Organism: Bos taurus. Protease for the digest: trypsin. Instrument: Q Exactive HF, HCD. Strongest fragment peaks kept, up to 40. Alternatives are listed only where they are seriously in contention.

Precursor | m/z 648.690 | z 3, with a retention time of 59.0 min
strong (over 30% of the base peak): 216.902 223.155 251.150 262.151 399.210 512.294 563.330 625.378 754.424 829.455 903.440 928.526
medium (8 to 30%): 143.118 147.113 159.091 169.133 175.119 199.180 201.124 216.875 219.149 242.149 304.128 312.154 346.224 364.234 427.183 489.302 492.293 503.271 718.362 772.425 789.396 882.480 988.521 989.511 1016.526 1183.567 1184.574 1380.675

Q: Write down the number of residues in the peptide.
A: Residues: 17.

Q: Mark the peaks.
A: [(147.11, "y1"), (489.30, "y4"), (829.46, "y7"), (928.53, "y8"), (503.27, "b4"), (718.36, "b6"), (789.40, "b7"), (903.44, "b8"), (1016.53, "b9"), (754.42, "y6-H2O"), (159.09, "immonium W")]

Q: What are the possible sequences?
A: RQFASQANIVGPWIQTK [99%]
Likely co-fragmented peptide: HLLQAPVDDAQEILHSR, charge 3, m/z 648.01; its peaks: y1 175.12, b2 251.15, y2 262.15, b3 364.23, y3 399.21, b4 492.29, y4 512.29, b5 563.33, y5 625.38, y7 882.48, y10 1183.57